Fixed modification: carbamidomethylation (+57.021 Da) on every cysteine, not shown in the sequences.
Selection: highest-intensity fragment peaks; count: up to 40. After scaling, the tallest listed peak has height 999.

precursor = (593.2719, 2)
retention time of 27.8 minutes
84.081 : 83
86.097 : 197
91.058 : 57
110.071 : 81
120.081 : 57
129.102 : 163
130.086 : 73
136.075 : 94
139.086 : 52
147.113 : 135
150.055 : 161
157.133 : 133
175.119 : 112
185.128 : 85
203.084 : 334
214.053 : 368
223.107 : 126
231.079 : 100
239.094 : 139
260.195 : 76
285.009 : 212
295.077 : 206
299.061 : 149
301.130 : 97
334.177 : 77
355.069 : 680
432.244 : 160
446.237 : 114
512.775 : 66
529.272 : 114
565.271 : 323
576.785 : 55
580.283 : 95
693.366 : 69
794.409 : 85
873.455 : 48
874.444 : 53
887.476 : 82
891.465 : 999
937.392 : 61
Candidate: M[+15.9949]M[+15.9949]PTINYQR - 99%
Modified residues: oxidation on M1 and oxidation on M2; Elemental formula: C49H80N14O16S2; Calculated monoisotopic mass: 1184.5318 Da; Error: -2.2 ppm; Explained intensity: 34%; Cleavages seen: 5 of 8; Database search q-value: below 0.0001; Protein: Catalase (A0A7M7QCG1); Location: 483-491; Taxon: Nasonia vitripennis
Fragment ions:
175.119	y(1)
580.283	y(4)
693.366	y(5)
794.409	y(6)
891.465	y(7)
446.237	y(7)++
295.077	b(2)
873.455	y(7)-H2O
874.444	y(7)-NH3
231.079	b(2)-CH4SO
86.097	immonium L/I
136.075	immonium Y

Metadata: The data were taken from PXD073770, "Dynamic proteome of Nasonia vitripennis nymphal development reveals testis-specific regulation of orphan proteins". Species sampled: Nasonia vitripennis. Tissues crushed in liquid nitrogen, lysed in PBS with 0.1% SDS and protease inhibitors; 15 µg short-run SDS-PAGE, single band in-gel reduced, alkylated, trypsin-digested; label-free nanoLC-MS/MS on Q Exactive HF. The protease here was trypsin. MS/MS acquired on Q Exactive HF.